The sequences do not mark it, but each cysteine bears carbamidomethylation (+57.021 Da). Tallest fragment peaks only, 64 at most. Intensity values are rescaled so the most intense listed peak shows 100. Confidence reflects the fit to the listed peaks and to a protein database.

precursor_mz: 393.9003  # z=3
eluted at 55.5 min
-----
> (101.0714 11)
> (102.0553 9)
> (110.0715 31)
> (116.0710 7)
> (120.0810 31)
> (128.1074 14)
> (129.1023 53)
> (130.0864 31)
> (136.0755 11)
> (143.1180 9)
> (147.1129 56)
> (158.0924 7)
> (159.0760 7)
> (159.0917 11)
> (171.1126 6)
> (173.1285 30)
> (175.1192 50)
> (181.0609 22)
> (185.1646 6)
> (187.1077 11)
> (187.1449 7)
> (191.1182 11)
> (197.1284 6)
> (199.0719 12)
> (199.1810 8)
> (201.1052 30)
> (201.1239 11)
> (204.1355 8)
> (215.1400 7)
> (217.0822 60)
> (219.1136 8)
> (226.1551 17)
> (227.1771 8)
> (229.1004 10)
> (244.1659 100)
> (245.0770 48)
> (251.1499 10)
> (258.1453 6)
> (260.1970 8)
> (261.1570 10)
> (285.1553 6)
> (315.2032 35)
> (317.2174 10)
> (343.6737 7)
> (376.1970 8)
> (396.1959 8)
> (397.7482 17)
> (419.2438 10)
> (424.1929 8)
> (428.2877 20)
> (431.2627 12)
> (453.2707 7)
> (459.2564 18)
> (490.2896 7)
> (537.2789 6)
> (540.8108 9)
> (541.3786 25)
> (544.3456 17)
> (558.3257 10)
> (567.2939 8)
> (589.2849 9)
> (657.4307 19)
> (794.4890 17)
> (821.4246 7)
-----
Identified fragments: y1 (147.1129), y2 (260.1970), y3 (317.2174), y4 (431.2627), y5 (544.3456), y6 (657.4307), y7 (794.4890), y7²⁺ (397.7482), y9²⁺ (490.2896), y10²⁺ (540.8108), b2 (201.1239), b3 (258.1453), y1-H2O (129.1023), y1-NH3 (130.0864), a2 (173.1285), int. LNG (285.1553), int. TGQH (424.1929), Imm-Q (101.0714), Imm-H (110.0715)
Rank 1: VTGQHLLNGLK
ID confidence: 99%
Modified residues: none
Precursor mass error: +1.6 ppm
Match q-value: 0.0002
Precursor neutral mass: 1178.679 Da

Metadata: Sample: Dreissena rostriformis bugensis. Quagga mussels (Dreissena bugensis) were exposed for nine days to microplastic particles of polyamide, polyethylene terephthalate, polystyrene or polylactic acid, or to ground mussel shell as a natural particle control. Behaviour, antioxidant enzyme activity and the digestive gland proteome were compared between exposure groups. Proteins were proteolysed with trypsin. Measured on Q Exactive HF-X.